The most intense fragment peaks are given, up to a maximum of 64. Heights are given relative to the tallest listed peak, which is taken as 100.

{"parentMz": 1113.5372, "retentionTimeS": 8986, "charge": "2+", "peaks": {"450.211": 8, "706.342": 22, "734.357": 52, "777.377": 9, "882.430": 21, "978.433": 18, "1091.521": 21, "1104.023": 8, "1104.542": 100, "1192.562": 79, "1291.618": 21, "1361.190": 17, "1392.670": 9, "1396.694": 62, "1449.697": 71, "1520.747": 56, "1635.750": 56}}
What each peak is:
450.211 y_4+
734.357 y_7+
978.433 y_9+
1091.521 y_10+
1192.562 y_11+
1291.618 y_12+
1392.670 y_13+
1449.697 y_14+
1520.747 y_15+
1635.750 y_16+
882.430 y_17++
706.342 b_6+
777.377 b_7+
1104.542 precursor-H2O++
ID: LSFDKDAGTVTLEDNGIGMSR 99%
Modifications: none | Elemental formula: C93H152N26O35S | Precursor error: -1.6 ppm | Intensity explained: 86% | Protein's organism: Pseudomonas putida | Precursor neutral mass: 2225.060 Da

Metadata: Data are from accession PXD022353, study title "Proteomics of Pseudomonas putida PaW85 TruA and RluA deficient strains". Sample source (organism): Pseudomonas putida KT2440. Protein cleavage by trypsin. The peptides were measured on LTQ Orbitrap XL.